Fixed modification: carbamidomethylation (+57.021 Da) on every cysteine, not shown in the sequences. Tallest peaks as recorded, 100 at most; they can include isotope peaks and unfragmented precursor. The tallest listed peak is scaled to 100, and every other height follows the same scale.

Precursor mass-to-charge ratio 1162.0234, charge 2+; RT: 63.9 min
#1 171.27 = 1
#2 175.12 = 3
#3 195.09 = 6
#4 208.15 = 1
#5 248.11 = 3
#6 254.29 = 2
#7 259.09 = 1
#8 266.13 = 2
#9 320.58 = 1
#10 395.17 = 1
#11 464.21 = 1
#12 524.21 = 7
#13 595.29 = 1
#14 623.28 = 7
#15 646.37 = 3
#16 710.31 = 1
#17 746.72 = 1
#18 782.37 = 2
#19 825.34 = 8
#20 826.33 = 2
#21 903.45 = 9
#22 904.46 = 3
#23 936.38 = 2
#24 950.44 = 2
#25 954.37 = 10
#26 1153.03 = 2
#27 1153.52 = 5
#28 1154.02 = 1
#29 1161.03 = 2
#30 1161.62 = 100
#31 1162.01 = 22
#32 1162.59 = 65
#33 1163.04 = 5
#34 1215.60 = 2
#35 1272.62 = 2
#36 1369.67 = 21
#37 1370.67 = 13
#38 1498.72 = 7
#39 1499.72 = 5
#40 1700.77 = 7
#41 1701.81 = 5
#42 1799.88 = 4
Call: HGAEEVSDEPGPSQPCPQVFR, 99%
Modifications: only the fixed ones | Molecular formula: C98H147N29O35S | Calculated monoisotopic mass: 2322.0335 Da | Precursor mass error: -0.5 ppm | Cleavages seen: 13 of 20 | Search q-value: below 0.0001 | From protein: NSFL1 cofactor p47 (NEMVEDRAFT_v1g113586, A7SCW2) | Organism: Nematostella vectensis | Measured neutral mass: 2322.032 Da | Order not shown by the fragments: H1-G2, P12-Q14, P15-C16, P17-F20
Fragment ions: y(1) (175.12); b(2) (195.09); b(3)-H2O (248.11); internal EE (259.09); b(3) (266.13); b(4) (395.17); b(5) (524.21); b(6) (623.28); y(5) (646.37); b(7) (710.31); b(8) (825.34); y(7) (903.45); b(9)-H2O (936.38); precursor-NH3 2+ (1153.52); precursor-NH3 2+ isotope (1154.02); y(10) (1215.60); y(11) (1272.62); y(12) (1369.67); y(12) isotope (1370.67); y(13) (1498.72); y(13) isotope (1499.72); y(15) (1700.77)

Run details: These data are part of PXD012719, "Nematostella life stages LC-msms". Taxon: Nematostella vectensis. Enzyme: trypsin. Instrument used: Q Exactive. Fragmentation used: HCD.